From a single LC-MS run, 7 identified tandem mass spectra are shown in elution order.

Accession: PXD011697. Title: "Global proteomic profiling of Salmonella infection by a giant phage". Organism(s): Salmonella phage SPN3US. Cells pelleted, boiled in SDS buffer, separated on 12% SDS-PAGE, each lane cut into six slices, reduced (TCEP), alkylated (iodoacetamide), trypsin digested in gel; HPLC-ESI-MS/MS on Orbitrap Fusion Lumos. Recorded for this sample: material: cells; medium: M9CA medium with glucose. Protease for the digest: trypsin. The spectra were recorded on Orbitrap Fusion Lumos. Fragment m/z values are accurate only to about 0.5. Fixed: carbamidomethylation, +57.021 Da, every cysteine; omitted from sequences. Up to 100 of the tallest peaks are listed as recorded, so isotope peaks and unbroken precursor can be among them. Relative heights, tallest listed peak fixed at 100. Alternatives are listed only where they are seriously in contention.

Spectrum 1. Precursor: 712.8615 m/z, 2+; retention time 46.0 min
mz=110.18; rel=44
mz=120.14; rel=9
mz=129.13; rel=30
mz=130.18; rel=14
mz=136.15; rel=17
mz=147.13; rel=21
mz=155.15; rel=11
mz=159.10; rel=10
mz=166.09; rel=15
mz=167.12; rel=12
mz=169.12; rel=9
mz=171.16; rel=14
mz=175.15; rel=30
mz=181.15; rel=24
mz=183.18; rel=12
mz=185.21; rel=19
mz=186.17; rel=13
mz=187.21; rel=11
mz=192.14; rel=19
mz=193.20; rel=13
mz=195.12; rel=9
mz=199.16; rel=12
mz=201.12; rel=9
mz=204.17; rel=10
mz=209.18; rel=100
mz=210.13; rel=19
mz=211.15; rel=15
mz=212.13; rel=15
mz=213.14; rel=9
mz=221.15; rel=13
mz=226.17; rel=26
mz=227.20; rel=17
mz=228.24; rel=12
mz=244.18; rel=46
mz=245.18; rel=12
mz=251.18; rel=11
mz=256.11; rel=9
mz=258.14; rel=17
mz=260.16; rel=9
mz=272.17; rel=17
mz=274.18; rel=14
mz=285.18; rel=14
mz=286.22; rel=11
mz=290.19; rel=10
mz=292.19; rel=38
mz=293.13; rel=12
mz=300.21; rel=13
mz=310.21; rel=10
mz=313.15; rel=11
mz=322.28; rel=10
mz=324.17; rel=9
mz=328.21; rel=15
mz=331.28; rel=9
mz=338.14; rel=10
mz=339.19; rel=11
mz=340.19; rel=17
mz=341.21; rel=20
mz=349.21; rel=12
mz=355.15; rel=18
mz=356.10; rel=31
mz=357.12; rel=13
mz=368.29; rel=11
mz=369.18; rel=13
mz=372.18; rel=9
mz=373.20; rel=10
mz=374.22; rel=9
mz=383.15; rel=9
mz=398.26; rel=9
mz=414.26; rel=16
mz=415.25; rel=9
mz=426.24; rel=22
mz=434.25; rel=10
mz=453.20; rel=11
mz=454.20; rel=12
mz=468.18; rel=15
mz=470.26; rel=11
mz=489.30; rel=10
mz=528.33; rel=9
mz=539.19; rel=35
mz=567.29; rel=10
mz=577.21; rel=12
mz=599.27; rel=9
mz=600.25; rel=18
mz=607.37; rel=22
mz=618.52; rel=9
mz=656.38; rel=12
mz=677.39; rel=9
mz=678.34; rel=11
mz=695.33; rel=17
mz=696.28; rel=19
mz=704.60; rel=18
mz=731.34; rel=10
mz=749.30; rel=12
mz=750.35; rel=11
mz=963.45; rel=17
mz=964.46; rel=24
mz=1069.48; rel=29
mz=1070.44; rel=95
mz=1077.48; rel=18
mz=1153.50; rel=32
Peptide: AHM[+15.9949]PEILQWQR, 0.99
Annotated peaks: 110.18 immonium H, 159.10 immonium W, 175.15 y1, 181.15 a2, 209.18 b2, 285.18 y2-H2O, 328.21 a3, 338.14 b3-H2O, 356.10 b3, 453.20 b4, 489.30 y3, 599.27 y4-H2O, 677.39 b6-H2O or y10²⁺, 695.33 b6, 1069.48 y8

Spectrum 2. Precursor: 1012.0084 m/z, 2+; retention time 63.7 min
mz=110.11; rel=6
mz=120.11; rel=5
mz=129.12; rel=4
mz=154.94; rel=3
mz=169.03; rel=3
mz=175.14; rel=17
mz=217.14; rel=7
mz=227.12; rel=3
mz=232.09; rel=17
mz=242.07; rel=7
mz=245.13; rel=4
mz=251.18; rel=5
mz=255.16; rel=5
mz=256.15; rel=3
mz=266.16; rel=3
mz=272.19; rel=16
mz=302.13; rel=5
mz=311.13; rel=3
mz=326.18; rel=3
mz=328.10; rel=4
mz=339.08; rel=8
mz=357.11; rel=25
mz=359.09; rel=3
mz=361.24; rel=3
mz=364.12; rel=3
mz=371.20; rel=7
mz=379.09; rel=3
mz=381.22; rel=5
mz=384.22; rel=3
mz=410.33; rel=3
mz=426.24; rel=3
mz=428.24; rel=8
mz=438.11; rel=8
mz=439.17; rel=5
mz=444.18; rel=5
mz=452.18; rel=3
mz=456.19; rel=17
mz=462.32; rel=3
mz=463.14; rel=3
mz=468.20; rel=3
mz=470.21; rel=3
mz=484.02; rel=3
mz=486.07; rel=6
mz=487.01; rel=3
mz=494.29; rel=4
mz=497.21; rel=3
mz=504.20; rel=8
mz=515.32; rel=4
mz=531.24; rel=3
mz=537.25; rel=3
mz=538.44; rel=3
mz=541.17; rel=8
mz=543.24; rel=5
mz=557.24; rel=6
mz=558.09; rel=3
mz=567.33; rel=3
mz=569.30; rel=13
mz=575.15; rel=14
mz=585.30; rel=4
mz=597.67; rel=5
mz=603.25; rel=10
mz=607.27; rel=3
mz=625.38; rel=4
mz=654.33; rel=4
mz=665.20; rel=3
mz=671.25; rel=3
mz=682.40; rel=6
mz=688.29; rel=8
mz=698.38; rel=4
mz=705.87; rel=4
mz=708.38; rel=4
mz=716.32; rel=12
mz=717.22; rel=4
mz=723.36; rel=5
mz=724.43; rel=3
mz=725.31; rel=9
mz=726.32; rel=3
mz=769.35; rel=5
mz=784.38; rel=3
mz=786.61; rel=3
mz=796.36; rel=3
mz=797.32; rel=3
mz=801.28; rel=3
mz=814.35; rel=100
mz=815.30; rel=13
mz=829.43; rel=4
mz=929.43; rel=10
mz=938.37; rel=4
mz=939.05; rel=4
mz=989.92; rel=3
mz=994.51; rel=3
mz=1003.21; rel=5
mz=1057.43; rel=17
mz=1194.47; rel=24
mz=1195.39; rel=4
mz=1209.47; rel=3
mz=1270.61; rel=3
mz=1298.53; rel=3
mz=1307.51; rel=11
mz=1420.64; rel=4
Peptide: FPGSDVIIHQDPCSVVPR, 0.99
Annotated peaks: 110.11 immonium H, 175.14 y1, 217.14 a2, 227.12 b2-H2O, 245.13 b2, 255.16 y2-NH3, 272.19 y2, 302.13 b3, 361.24 a4, 470.21 y4, 486.07 b5-H2O, 504.20 b5, 557.24 y5, 558.09 y5 13C, 575.15 a6, 585.30 b6-H2O, 603.25 b6, 688.29 a7, 698.38 b7-H2O, 716.32 b7, 796.36 y7-H2O, 814.35 y7, 815.30 y7 13C, 829.43 b8, 929.43 y8, 1057.43 y9, 1194.47 y10, 1195.39 y10 13C, 1209.47 b11, 1307.51 y11, 1420.64 y12

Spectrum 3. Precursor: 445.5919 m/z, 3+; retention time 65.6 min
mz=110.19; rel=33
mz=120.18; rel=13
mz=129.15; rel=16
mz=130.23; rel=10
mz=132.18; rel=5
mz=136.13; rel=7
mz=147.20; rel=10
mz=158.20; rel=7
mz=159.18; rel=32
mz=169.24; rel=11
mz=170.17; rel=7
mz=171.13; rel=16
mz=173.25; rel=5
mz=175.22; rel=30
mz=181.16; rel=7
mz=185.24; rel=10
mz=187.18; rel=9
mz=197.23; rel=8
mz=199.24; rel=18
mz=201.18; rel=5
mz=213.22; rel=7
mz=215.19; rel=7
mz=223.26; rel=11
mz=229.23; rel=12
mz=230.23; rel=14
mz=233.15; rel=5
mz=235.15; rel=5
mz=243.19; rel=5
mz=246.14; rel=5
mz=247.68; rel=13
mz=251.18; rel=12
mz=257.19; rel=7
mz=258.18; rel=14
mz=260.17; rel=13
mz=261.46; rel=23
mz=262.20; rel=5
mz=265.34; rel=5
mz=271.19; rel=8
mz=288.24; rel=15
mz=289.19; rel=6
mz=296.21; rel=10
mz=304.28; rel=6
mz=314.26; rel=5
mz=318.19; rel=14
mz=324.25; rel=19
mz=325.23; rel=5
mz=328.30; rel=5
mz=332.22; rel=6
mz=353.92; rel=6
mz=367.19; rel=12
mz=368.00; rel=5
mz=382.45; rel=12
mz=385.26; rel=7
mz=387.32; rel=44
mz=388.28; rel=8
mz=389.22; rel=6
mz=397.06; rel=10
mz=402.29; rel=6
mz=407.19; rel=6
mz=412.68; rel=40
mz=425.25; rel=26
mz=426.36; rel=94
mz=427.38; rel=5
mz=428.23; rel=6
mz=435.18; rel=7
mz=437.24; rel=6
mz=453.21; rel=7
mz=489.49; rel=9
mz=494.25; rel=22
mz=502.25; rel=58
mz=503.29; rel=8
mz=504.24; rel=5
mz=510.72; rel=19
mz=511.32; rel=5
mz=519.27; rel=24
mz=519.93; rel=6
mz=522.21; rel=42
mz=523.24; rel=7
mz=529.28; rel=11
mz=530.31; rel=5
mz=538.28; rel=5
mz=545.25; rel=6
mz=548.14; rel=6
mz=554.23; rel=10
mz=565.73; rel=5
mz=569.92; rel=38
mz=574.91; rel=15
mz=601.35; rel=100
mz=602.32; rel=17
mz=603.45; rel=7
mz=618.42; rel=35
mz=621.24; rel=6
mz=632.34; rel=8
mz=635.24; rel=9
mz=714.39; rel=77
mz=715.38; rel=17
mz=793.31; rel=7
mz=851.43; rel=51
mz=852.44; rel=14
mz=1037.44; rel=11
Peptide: VPTWHIVDVIR, 0.99
Annotated peaks: 110.19 immonium H, 159.18 immonium W, 175.22 y1, 197.23 b2, 271.19 y2-NH3, 288.24 y2, 387.32 y3, 388.28 y3 13C, 412.68 y10³⁺, 426.36 y7²⁺, 502.25 y4, 503.29 y4 13C, 519.27 y8²⁺, 569.92 y9²⁺, 601.35 y5, 602.32 y5 13C, 618.42 y10²⁺, 621.24 b5, 714.39 y6, 715.38 y6 13C, 851.43 y7, 852.44 y7 13C, 1037.44 y8

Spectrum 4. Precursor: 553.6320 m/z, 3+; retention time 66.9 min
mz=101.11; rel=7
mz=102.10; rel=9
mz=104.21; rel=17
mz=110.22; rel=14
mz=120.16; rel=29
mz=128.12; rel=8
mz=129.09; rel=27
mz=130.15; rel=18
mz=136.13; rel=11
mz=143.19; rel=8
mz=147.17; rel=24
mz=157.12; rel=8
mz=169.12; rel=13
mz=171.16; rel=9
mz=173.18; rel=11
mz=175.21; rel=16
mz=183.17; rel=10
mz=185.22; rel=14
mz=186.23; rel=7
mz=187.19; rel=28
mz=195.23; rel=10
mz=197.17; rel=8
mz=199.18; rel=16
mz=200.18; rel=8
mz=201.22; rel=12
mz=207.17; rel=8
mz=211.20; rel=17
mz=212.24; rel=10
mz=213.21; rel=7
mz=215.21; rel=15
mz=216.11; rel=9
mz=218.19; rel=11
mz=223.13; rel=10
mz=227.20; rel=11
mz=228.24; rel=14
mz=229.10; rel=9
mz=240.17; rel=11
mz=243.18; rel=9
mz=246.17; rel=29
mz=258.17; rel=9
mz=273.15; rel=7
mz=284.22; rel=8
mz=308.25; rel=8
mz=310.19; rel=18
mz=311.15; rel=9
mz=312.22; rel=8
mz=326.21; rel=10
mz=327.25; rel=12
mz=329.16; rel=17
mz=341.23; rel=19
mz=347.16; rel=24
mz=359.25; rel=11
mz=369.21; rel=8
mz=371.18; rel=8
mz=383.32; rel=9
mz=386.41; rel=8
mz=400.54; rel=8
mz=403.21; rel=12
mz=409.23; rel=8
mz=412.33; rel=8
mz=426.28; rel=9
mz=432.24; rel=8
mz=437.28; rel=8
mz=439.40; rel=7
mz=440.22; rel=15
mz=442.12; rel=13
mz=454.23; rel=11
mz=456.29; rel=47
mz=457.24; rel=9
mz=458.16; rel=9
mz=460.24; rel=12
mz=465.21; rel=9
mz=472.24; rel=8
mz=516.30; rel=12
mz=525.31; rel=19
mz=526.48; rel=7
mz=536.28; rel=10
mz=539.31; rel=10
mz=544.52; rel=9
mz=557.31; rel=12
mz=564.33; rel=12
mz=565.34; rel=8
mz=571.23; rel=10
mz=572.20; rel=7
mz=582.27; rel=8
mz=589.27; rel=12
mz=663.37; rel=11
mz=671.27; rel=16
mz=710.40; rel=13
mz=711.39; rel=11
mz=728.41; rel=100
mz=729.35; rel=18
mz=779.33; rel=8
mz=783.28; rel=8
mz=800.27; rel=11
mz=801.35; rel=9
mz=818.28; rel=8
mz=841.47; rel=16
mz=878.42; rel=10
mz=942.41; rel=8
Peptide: MNTLEQTIGNTPLVK, 0.99
Annotated peaks: 129.09 y1-H2O, 147.17 y1, 246.17 y2, 329.16 b3-H2O, 341.23 y3-H2O, 347.16 b3, 359.25 y3, 412.33 y8-H2O²⁺, 432.24 a4, 456.29 y4, 457.24 y4 13C, 460.24 b4, 539.31 y5-H2O, 557.31 y5, 571.23 b5-H2O, 589.27 b5, 728.41 y7, 729.35 y7 13C, 818.28 b7, 841.47 y8, 942.41 y9

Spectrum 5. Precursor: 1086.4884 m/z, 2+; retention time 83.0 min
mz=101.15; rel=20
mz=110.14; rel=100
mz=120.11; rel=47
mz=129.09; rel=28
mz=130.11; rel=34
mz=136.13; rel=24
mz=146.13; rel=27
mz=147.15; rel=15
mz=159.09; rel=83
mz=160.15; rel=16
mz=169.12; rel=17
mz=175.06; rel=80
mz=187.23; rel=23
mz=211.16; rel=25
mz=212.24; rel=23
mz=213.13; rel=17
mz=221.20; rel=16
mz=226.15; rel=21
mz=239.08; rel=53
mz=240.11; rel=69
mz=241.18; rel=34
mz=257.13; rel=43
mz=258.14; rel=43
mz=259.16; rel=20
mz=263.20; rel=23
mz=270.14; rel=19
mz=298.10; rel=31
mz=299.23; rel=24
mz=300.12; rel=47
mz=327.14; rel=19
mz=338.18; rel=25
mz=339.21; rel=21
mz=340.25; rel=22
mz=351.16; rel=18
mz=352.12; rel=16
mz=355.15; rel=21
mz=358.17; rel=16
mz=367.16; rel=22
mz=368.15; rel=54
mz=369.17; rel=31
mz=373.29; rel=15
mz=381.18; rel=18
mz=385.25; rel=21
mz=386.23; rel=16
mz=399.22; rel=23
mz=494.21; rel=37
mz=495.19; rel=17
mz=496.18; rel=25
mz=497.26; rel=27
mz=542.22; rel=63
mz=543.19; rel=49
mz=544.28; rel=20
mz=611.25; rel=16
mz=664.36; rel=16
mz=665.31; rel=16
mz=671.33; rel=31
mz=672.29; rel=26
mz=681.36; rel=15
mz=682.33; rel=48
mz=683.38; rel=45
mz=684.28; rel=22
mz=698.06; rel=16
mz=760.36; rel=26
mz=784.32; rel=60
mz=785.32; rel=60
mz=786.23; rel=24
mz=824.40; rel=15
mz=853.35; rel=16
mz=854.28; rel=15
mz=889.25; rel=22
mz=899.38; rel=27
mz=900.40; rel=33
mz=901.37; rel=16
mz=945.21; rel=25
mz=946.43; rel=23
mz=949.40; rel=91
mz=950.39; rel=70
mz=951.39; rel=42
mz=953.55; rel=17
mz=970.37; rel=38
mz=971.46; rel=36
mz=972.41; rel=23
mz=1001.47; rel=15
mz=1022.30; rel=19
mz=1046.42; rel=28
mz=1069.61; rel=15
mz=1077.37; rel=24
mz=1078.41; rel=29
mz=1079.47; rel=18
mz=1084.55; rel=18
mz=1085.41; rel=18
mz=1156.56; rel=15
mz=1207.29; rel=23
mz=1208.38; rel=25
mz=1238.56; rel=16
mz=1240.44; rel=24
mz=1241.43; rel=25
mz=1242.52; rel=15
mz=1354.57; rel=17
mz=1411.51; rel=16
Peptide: QQQENAGDM[+15.9949]ALADLEGFYR, 0.99
Annotated peaks: 120.11 immonium F, 136.13 immonium Y, 175.06 y1, 239.08 b2-H2O, 240.11 b2-NH3, 257.13 b2, 338.18 y2, 367.16 b3-H2O, 368.15 b3-NH3, 385.25 b3, 496.18 b4-H2O, 542.22 y4, 611.25 b5-NH3, 671.33 y5, 784.32 y6, 853.35 b8-H2O, 899.38 y7, 970.37 y8, 1077.37 prec-H2O²⁺

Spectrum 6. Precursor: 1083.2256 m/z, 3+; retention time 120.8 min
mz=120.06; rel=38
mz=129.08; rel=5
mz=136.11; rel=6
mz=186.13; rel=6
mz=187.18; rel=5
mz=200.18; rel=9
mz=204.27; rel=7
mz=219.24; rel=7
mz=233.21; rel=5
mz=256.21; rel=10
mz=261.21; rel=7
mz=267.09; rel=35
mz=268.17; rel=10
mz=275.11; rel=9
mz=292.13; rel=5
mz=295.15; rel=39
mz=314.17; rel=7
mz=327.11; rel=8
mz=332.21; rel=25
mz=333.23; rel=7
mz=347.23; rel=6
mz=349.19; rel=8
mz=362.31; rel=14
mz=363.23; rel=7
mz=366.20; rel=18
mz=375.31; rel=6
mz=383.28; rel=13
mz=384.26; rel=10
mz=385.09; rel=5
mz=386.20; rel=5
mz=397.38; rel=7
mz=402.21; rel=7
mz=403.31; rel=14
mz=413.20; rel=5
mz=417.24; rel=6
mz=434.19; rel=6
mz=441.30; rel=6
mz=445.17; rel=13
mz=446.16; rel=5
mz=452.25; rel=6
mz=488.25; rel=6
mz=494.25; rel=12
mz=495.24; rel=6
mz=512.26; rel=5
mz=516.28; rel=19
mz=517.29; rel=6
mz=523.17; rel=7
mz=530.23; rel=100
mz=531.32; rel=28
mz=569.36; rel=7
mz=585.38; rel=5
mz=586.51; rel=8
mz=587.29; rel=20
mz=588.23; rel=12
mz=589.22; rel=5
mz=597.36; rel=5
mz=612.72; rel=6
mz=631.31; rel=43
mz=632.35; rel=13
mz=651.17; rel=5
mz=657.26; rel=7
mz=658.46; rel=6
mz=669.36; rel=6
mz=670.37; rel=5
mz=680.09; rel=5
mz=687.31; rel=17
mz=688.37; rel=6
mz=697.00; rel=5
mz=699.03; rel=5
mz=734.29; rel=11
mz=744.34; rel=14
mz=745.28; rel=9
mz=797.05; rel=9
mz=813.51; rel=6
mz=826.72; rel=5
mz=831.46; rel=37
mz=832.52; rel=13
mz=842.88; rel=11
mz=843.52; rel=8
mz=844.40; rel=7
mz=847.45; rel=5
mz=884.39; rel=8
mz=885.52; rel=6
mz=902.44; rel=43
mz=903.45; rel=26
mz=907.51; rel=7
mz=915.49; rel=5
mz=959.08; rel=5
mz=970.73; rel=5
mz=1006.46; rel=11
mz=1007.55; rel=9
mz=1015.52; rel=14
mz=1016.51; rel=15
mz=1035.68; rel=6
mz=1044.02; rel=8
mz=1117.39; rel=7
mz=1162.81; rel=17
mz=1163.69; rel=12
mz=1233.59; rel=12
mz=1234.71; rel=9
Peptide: FFAQYGVTTTHFVPSM[+15.9949]LAAFIASLTPASAGK, 0.99
Annotated peaks: 120.06 immonium F, 136.11 immonium Y, 186.13 y2-H2O, 267.09 a2, 275.11 y3, 295.15 b2, 362.31 y4, 366.20 b3, 494.25 b4, 512.26 y6-H2O, 530.23 y6, 531.32 y6 13C, 631.31 y7, 632.35 y7 13C, 657.26 b5, 744.34 y8, 745.28 y8 13C, 831.46 y9, 832.52 y9 13C, 842.88 b15²⁺, 884.39 y10-H2O, 902.44 y10, 903.45 y10 13C, 1015.52 y11 or b9, 1233.59 y13, 1234.71 y13 13C

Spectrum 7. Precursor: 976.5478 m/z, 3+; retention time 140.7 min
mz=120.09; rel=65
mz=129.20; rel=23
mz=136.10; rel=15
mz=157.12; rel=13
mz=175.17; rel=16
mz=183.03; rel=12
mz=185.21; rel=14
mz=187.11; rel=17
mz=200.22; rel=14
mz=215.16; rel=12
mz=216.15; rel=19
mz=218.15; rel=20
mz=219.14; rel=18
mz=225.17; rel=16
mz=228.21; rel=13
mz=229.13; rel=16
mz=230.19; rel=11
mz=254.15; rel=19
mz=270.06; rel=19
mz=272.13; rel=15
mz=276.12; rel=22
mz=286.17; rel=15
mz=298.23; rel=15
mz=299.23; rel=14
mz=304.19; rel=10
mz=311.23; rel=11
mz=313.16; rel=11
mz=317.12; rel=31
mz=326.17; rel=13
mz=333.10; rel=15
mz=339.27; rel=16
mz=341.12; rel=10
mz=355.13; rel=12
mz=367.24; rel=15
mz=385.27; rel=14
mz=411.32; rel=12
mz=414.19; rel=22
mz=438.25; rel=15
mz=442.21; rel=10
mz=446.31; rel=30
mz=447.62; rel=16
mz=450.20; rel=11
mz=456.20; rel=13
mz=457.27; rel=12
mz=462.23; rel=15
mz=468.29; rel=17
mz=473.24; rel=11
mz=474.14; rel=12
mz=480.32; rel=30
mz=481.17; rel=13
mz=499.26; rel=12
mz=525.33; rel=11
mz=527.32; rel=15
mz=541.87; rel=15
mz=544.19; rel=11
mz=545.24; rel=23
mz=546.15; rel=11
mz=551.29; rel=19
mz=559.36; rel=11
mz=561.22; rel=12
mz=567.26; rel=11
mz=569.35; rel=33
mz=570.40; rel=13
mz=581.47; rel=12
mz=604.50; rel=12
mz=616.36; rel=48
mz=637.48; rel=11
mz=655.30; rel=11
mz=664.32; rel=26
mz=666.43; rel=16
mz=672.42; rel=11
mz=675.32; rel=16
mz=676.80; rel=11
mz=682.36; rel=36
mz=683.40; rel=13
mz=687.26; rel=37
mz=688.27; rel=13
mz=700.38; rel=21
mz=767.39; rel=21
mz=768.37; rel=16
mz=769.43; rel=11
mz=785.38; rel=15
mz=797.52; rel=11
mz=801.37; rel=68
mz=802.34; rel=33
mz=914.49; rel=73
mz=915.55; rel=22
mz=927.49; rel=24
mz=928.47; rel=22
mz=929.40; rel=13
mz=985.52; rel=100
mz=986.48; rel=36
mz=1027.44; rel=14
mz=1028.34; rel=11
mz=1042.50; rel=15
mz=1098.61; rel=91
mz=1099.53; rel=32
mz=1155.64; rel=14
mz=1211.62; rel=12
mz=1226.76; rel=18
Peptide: IGTITTLINDIAFQTNILALNAAVEAAR, 0.99
Annotated peaks: 120.09 immonium F, 157.12 y1-H2O, 175.17 y1, 229.13 y2-NH3, 254.15 b3-H2O, 272.13 b3, 317.12 y3, 367.24 b4-H2O, 385.27 b4, 446.31 y4, 468.29 b5-H2O, 545.24 y5, 546.15 y5 13C, 616.36 y6, 672.42 a7, 682.36 b7-H2O, 683.40 b7-H2O 13C, 687.26 y7, 688.27 y7 13C, 700.38 b7, 801.37 y8, 802.34 y8 13C, 914.49 y9, 927.49 b9, 985.52 y10, 986.48 y10 13C, 1042.50 b10, 1098.61 y11, 1099.53 y11 13C, 1155.64 b11, 1211.62 y12, 1226.76 b12